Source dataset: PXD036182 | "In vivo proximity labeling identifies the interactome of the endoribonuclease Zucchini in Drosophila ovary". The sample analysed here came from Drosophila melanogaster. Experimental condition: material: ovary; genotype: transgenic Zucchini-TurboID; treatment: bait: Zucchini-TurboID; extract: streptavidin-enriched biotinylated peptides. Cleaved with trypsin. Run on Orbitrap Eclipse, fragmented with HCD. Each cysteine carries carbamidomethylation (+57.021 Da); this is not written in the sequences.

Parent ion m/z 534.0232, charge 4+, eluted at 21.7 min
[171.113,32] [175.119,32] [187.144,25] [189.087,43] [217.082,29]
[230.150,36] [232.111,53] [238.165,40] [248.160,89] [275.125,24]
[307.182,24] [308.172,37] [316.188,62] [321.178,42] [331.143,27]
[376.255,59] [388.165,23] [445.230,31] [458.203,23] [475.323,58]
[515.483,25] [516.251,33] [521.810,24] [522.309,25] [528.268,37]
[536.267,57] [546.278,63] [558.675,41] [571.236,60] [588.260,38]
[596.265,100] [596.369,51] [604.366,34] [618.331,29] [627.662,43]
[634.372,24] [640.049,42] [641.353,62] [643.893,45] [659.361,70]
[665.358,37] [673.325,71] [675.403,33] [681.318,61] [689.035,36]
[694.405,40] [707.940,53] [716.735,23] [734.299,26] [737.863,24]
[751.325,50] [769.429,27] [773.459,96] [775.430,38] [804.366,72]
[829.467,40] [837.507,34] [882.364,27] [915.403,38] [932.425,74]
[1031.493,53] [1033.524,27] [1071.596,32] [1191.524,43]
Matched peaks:
m/z 321.178: y3 +SSK
m/z 536.267: y5 +SQ
m/z 673.325: y6 +H
m/z 804.366: y7 +M
m/z 932.425: y8 +Q
m/z 1031.493: y9 +V
m/z 516.251: y9²⁺
m/z 1191.524: y10 +C
m/z 596.265: y10²⁺
m/z 681.318: y12²⁺ +GI
m/z 737.863: y13²⁺ +L
m/z 171.113: b2 +AV
m/z 308.172: b3 +H
m/z 445.230: b4 +H
m/z 546.278: b5 +T
m/z 659.361: b6 +L
m/z 829.467: b8 +LG
m/z 665.358: b12²⁺
m/z 915.403: y8-NH3
m/z 458.203: y8-NH3²⁺
m/z 528.268: b5-H2O
m/z 641.353: b6-H2O
m/z 275.125: internal-HH
m/z 331.143: internal-GIC
m/z 388.165: internal-CVQ
Top candidate: AVHHTLLGICVQMHSQSSK
Probability: 0.99
Modified residues: only the fixed ones | Chemical formula: C90H149N29O27S2 | Theoretical neutral mass: 2132.0619 Da | Precursor mass error: +0.8 ppm | Source protein: RE15216p (Dmel\CG33217, Q8MS38) | Residues: 442-460 | Protein's organism: Drosophila melanogaster | Neutral mass: 2132.064 Da